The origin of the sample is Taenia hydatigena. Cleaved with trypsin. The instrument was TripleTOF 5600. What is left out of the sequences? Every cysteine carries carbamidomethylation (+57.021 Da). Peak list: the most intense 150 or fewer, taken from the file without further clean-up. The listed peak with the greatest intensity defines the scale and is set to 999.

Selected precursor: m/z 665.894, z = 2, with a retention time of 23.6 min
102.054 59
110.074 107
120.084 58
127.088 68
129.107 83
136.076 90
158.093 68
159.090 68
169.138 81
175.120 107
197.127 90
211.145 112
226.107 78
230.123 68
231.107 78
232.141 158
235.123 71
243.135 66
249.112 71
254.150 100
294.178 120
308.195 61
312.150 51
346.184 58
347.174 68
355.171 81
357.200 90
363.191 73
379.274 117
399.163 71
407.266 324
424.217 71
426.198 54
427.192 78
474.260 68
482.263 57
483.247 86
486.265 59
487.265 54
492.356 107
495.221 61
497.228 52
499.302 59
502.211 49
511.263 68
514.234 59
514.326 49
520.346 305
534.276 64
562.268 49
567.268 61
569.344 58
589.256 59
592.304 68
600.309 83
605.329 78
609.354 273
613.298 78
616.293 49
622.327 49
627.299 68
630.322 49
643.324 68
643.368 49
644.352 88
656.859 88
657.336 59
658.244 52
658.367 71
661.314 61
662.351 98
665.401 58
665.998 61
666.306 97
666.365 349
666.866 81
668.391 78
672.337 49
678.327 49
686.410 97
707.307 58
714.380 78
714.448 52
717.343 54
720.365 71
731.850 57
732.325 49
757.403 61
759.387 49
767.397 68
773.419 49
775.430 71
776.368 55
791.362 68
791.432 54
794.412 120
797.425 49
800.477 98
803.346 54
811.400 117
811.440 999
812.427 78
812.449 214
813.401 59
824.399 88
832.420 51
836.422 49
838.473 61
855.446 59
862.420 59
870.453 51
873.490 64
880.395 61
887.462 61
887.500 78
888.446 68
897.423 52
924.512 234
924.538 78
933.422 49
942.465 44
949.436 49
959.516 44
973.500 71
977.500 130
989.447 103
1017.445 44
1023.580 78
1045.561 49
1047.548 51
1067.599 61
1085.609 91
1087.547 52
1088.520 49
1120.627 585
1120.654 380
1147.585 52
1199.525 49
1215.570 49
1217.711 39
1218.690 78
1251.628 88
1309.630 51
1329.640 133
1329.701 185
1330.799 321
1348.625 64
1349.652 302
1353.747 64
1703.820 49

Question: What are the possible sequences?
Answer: LPPVLPAPSLNGR
Est. probability: 0.99

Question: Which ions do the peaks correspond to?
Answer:
y8	811.440
y11	1120.654
b4	407.266
b5	520.346
y12²⁺	609.354
y8 isotope	812.449
y2	232.141
y8-NH3	794.412
b2	211.145
a5	492.356
y1	175.120
y7	714.380
y9	924.538
y10	1023.580
y1-NH3	158.093
b3	308.195
y3	346.184
y12	1217.711

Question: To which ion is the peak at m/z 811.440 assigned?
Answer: The m/z 811.440 peak is y8, meaning the last 8 residues (PAPSLNGR), charge 1+.

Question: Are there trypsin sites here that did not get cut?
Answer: None were missed.

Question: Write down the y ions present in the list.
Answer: y1, y2, y3, y7, y8, y9, y10, y11 and y12.